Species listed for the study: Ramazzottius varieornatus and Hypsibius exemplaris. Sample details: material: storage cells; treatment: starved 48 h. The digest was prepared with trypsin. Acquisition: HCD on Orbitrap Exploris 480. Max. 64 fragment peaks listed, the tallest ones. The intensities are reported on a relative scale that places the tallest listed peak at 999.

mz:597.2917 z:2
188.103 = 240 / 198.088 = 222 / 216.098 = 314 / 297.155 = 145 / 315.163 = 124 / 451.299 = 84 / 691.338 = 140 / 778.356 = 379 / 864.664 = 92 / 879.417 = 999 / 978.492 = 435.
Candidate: NTVTSTSSSGPR
ID confidence: 90%
Modifications: none; Formula: C46H80N16O21; Calculated monoisotopic mass: 1192.5684 Da; Error: +0.4 ppm; Matched intensity: 94%; Bonds covered: 4 of 11; Organism: Hypsibius exemplaris; Precursor neutral mass: 1192.569 Da; Order not fixed by the main ion series: N1-T2, T4-S7, S9-R12
Peak annotations:
* 879.417 = y9
* 978.492 = y10
* 216.098 = b2
* 315.163 = b3
* 691.338 = b7
* 778.356 = b8
* 198.088 = b2-H2O
* 297.155 = b3-H2O
* 188.103 = a2